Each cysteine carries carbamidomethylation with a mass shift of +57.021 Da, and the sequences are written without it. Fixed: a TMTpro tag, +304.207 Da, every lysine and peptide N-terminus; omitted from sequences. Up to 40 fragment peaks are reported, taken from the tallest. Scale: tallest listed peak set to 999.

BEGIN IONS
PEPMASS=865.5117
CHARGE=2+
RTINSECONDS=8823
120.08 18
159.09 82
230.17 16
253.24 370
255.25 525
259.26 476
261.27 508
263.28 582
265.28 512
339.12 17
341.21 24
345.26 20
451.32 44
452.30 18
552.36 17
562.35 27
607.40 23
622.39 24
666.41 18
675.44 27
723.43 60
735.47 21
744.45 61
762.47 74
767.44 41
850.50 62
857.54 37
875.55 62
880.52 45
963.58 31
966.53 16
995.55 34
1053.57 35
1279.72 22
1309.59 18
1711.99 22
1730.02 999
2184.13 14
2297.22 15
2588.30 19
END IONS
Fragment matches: 451.32 y1, 767.44 y4, 880.52 y5, 995.55 y6, 622.39 b3, 735.47 b4, 850.50 b5, 963.58 b6, 1730.02 precursor, 120.08 imm F
Ranking:
1) FGLLDICGVK (strong)
PTMs: only the fixed ones
Monoisotopic mass: 1729.0094 Da
Backbone bonds with an ion: 5 of 9
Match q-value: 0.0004
Termini: one end was not made by the enzyme

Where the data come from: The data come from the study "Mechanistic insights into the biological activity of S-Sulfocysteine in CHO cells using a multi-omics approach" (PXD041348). Organism: Cricetulus griseus. The study examines how S-sulfocysteine, a cysteine derivative used in feeds, is taken up and metabolized by antibody-producing CHO-K1 GS cells during a fed-batch process. Cells fed cysteine or S-sulfocysteine were sampled over culture days for metabolomics and TMT-based proteomics. These runs are high-pH fractions of one TMT-multiplexed day-10 proteome sample. Recorded for this sample: run type: fraction series; strain: CHO-K1 GS; material: cells; extract: tryptic peptides, high pH reversed-phase fraction; fraction: fraction 4. Peptides were generated by digestion with trypsin. MS instrument: timsTOF Pro.